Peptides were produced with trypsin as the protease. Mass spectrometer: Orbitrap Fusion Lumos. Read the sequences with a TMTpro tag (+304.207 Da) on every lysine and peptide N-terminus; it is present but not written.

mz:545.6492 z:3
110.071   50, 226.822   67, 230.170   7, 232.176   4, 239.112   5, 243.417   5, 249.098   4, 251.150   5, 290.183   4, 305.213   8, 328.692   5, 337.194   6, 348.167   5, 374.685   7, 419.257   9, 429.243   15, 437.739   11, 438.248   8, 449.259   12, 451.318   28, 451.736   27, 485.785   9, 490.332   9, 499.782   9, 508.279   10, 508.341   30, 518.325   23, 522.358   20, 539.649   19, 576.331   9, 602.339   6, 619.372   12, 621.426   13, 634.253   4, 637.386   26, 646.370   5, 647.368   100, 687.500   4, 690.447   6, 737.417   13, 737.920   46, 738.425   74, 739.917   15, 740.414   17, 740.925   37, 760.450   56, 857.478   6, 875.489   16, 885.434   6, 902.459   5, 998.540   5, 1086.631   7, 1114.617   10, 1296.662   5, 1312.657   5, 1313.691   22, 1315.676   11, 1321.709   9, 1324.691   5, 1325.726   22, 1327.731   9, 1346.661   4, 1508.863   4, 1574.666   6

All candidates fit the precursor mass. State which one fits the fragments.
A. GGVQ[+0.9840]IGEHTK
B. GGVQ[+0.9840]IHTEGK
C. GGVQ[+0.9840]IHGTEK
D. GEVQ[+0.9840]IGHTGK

B. b and y ions that find a matching peak: 7 for A, 12 for B, 9 for C and 2 for D.

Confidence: firm
Explained peaks: 110.07 is H immonium | 239.11 is int HT | 251.15 is int IH | 305.21 is intact tag | 419.26 is b2 | 429.24 is y5-H2O++ | 438.25 is y5++ | 449.26 is b6++ | 451.32 is y1 | 485.79 is y6-H2O++ | 490.33 is a3 | 499.78 is b7++ | 508.34 is y2 | 518.33 is b3 | 539.65 is p-H2O+++ | 619.37 is y3-H2O | 637.39 is y3 | 647.37 is b4 | 738.43 is y4 | 760.45 is b5 | 857.48 is y5-H2O | 875.49 is y5